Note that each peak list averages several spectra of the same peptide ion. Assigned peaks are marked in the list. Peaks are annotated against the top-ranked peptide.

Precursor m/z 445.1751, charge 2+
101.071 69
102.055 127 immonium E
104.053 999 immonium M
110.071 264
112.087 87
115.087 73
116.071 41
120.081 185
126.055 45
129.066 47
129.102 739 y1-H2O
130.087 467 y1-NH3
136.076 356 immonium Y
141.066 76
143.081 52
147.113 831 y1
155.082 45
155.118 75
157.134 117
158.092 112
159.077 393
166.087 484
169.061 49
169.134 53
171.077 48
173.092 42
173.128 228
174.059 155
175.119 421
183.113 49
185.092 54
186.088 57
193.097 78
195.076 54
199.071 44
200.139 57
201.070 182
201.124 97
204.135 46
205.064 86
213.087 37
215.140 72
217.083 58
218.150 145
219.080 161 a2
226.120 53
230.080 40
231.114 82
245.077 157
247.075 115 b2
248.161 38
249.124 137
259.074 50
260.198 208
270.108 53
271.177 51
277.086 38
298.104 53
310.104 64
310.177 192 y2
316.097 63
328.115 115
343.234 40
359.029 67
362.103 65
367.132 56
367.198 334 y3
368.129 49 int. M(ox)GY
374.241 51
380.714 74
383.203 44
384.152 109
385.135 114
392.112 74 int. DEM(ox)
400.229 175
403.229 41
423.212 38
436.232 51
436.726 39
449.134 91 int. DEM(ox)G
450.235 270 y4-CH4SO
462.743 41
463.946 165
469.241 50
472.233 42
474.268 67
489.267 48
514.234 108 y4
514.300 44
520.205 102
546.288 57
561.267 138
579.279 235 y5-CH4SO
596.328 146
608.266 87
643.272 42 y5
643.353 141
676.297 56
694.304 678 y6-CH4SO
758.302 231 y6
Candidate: MDEM(ox)GYK
ID confidence: firm
Other possibilities: n/a
Formula: C36H56N8O14S2; Explained intensity: 44%; Cleavages seen: 6 of 6; From protein: 2-isopropylmalate synthase (leuA, P09151); Taxon: Escherichia coli; Order taken from the database: none

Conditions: Sample origin: Escherichia coli. Tandem mass spectra were obtained by HCD.